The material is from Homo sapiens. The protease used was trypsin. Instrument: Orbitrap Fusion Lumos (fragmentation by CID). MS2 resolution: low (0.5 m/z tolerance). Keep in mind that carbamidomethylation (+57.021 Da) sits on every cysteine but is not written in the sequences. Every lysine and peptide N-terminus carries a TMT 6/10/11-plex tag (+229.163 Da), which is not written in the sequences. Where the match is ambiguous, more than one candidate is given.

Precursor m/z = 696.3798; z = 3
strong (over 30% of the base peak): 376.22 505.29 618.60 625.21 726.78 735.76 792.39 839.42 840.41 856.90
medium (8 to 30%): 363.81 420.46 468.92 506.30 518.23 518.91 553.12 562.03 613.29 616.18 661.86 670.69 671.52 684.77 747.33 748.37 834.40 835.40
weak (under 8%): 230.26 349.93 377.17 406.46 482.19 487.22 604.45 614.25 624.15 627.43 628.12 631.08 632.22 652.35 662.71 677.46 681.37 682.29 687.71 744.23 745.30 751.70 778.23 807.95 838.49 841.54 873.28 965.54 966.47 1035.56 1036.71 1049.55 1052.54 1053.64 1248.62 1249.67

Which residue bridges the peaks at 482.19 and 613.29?
Gap 131.10: methionine (M), residue mass 131.04.

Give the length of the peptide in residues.
Residues: 14.

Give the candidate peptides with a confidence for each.
1. DHMLIPVSMSELEK - 0.99

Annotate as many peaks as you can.
363.81 b4++, 376.22 y1, 377.17 y1 isotope, 420.46 b5++, 468.92 b6++, 482.19 b2, 487.22 y2-H2O, 505.29 y2, 506.30 y2 isotope, 562.03 b8++, 613.29 b3, 618.60 b9-H2O++ or y3, 625.21 y9++, 627.43 b9++, 661.86 b10-H2O++, 670.69 b10++, 681.37 y10++, 735.76 b11++, 747.33 y4, 748.37 y4 isotope, 792.39 b12++, 834.40 y5, 835.40 y5 isotope, 839.42 b5, 840.41 b5 isotope, 856.90 b13++, 965.54 y6, 966.47 y6 isotope, 1035.56 b7, 1036.71 b7 isotope, 1052.54 y7, 1248.62 y9

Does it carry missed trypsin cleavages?
None were missed.